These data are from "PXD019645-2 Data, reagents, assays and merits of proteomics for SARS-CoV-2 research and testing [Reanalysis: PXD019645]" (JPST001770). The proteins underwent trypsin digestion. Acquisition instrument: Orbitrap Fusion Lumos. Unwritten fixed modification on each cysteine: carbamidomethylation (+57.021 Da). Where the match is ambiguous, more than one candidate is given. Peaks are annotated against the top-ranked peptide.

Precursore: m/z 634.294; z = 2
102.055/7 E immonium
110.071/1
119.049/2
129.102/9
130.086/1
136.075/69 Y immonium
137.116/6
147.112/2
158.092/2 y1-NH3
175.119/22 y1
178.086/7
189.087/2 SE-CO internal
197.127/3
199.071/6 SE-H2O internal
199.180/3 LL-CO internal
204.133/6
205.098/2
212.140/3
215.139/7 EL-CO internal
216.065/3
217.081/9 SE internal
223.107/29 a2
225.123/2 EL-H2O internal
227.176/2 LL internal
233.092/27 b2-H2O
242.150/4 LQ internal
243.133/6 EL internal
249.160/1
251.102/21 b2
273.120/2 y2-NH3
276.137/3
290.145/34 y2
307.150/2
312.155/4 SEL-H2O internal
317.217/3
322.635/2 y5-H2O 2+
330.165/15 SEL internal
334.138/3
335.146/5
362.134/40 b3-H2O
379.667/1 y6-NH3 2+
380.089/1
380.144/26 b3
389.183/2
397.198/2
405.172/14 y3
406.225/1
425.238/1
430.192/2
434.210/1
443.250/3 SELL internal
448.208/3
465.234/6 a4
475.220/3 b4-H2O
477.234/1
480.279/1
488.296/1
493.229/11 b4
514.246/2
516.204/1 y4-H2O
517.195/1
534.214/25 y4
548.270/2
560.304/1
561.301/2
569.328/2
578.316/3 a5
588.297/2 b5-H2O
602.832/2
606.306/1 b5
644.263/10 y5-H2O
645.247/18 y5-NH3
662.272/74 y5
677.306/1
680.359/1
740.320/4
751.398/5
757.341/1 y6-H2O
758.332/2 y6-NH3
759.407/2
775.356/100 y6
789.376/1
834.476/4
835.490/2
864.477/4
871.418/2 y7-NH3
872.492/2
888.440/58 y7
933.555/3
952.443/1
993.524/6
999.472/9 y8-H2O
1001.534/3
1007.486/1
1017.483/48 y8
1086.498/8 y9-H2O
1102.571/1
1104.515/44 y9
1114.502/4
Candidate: YSELLQEDDR (prob. 0.99)
Formula: C53H82N14O22
Calculated mass: 1266.5728 Da
Share of listed intensity explained: 85%
Bond coverage: 9 of 9
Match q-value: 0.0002
Precursor neutral mass: 1266.573 Da